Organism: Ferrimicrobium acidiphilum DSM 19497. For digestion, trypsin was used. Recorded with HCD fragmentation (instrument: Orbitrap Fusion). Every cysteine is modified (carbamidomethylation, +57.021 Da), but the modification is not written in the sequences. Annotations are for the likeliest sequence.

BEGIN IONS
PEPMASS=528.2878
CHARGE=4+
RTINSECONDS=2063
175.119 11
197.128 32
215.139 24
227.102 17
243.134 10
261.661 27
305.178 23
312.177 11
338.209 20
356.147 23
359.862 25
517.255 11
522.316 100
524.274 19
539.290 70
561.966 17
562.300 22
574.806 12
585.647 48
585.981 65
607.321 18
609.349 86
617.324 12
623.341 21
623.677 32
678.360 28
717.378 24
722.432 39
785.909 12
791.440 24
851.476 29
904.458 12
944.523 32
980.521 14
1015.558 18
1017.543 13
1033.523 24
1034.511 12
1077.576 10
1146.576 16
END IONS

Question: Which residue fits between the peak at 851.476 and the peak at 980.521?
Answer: The spacing comes out at 129.045. That corresponds to glutamate (E), residue mass 129.043.

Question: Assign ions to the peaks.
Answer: 175.119 y_1 +R, 312.177 y_2 +H, 522.316 y_4 +PL, 261.661 y_4^2+, 609.349 y_5 +S, 305.178 y_5^2+, 722.432 y_6 +L, 851.476 y_7 +E, 980.521 y_8 +E, 1077.576 y_9 +P, 539.290 y_9^2+, 359.862 y_9^3+, 574.806 y_10^2+ +A, 717.378 y_13^2+ +GID, 785.909 y_14^2+ +H, 524.274 y_14^3+, 561.966 y_15^3+ +L, 585.647 y_16^3+ +A, 623.341 y_17^3+ +L, 243.134 b_2 +EL, 338.209 b_3-H2O, 944.523 b_9-H2O, 1015.558 b_10-H2O, 215.139 a_2, 227.102 internal PE, 356.147 internal PEE, 562.300 y_15^3+ M+1, 585.981 y_16^3+ M+1, 623.677 y_17^3+ M+1

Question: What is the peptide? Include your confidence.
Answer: ELLALHGIDAPEELSPLHR
Confidence in the match: 0.99